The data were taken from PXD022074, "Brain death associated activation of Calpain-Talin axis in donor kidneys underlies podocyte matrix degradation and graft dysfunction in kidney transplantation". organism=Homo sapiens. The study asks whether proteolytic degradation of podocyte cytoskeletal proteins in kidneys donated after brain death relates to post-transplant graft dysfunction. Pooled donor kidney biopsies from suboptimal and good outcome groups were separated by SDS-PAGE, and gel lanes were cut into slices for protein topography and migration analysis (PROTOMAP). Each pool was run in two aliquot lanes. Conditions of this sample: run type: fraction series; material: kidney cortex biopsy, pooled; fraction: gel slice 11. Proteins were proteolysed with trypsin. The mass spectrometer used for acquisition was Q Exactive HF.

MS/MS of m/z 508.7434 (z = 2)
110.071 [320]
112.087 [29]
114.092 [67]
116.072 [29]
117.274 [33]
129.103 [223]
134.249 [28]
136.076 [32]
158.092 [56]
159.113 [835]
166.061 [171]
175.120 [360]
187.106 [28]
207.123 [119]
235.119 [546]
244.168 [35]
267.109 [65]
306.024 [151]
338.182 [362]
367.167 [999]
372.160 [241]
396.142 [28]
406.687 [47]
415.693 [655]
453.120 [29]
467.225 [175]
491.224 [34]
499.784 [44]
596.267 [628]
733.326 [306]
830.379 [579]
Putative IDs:
* SVPHEEYR	near certain, 99%
Mods: none; Calculated monoisotopic mass: 1015.4723 Da; Precursor error: -0.1 ppm; Bonds covered: 6 of 7; From protein: Myelin expression factor 2 (MYEF2, Q9P2K5); Stretches of unproven order: S1-V2
Ion assignments: 110.071 -> immonium H, 112.087 -> immonium R-NH3, 136.076 -> immonium Y, 158.092 -> y1-NH3, 159.113 -> a2, 175.120 -> y1, 187.106 -> b2, 207.123 -> internal PH-CO, 235.119 -> internal PH, 267.109 -> internal HE, 338.182 -> y2, 367.167 -> y5++, 406.687 -> y6-H2O++, 415.693 -> y6++, 467.225 -> y3, 596.267 -> y4, 733.326 -> y5, 830.379 -> y6